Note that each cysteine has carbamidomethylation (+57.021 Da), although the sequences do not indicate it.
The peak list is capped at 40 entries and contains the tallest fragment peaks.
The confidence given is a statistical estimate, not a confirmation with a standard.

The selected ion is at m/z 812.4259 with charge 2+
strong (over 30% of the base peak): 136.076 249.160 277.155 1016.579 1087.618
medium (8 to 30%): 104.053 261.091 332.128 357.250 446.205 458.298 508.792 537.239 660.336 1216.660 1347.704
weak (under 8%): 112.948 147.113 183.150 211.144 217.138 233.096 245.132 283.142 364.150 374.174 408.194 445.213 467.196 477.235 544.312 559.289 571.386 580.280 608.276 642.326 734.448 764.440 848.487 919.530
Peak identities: 147.113 -> y1, 357.250 -> y3, 458.298 -> y4, 571.386 -> y5, 734.448 -> y6, 848.487 -> y7, 919.530 -> y8, 1016.579 -> y9, 508.792 -> y9++, 1087.618 -> y10, 544.312 -> y10++, 1216.660 -> y11, 1347.704 -> y12, 277.155 -> b2, 408.194 -> b3, 537.239 -> b4, 608.276 -> b5, 249.160 -> a2, 580.280 -> a5, 183.150 -> internal PI-CO, 211.144 -> internal PI, 217.138 -> internal LM-CO, 233.096 -> internal ME-CO, 245.132 -> internal LM, 261.091 -> internal ME, 283.142 -> internal PAN, 332.128 -> internal MEA, 374.174 -> internal LME, 445.213 -> internal LMEA, 446.205 -> internal PANY, 559.289 -> internal PANYI, 660.336 -> internal PANYIT, 104.053 -> imm. M, 136.076 -> imm. Y
Top candidate: YLMEAPANYITPIK
Match confidence: 99%
PTMs: none
Elemental formula: C76H118N16O21S
Precursor error: -0.4 ppm
Explained intensity: 95%
Neutral mass: 1622.837 Da

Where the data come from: Experimental condition: organism: Gallus gallus; fraction: high-pH fraction 7. Digest: trypsin. Precursors were fragmented using HCD; instrument: Q Exactive.